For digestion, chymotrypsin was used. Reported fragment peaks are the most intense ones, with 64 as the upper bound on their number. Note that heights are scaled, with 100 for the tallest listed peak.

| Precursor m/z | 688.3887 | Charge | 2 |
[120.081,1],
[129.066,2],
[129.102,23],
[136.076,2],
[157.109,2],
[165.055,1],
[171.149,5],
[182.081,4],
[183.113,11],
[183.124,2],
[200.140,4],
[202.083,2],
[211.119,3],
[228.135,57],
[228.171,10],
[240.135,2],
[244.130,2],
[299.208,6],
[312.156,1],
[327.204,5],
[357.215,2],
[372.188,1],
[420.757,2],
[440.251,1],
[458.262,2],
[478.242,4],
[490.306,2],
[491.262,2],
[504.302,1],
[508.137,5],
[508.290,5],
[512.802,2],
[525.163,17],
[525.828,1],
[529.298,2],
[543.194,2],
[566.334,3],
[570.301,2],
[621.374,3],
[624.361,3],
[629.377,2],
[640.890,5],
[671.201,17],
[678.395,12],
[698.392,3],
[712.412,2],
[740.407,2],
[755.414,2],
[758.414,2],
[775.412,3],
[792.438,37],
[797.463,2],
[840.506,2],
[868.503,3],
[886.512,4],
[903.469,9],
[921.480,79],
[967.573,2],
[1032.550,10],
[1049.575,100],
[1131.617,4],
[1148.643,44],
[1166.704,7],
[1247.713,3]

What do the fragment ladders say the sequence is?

Precursor m/z = 688.3887, charge = 2+, neutral mass = 1374.763 Da.

The y-ion series, read from the C-terminus, with a start of 19.018 (water plus a proton):
y1 182.081: +163.063 = Y
y(n) 508.290: +326.209 = a stretch of undetermined residues
y(n) 621.374: +113.084 = L/I
y(n) 678.395: +57.021 = G
y(n) 792.438: +114.043 = N
y(n) 921.480: +129.042 = E
y(n) 1049.575: +128.095 = K
y(n) 1148.643: +99.068 = V
y(n) 1247.713: +99.070 = V
From the end of the y ladder to the whole peptide (MH+): 128.06 = a gap that could be Q, or A + G

Stepping through the b ions from the N-terminus, beginning from a proton (1.007):
b(n) 129.066: +128.059 = a gap that could be Q, or A + G
b(n) 228.135: +99.069 = V
b(n) 327.204: +99.069 = V
b(n) 698.392: +371.188 = a stretch of undetermined residues
b(n) 755.414: +57.022 = G

From these steps alone: {128.059}VVKENGL{326.209}Y. Mass does not tell L from I, so L stands for either.

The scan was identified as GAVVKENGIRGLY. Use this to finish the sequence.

128.059 = GA (calculated 128.059)
326.209 = RGL (calculated 326.207)
Peptide mass: 1374.762 Da (calculated).

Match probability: 99%
Annotated peaks: b2 at 129.066; Imm-Y at 136.076; y1 at 182.081; a3 at 200.140; b3 at 228.135; internal VK at 228.171; a4 at 299.208; b4 at 327.204; internal VKE at 357.215; internal KEN at 372.188; y4-NH3 at 491.262; y4 at 508.290; b10++ at 512.802; b6-H2O at 566.334; y5 at 621.374; y11++ at 624.361; y6 at 678.395; b7 at 698.392; b8 at 755.414; y7-NH3 at 775.412; y7 at 792.438; y8-H2O at 903.469; y8 at 921.480; y9-NH3 at 1032.550; y9 at 1049.575; y10-NH3 at 1131.617; y10 at 1148.643; y11 at 1247.713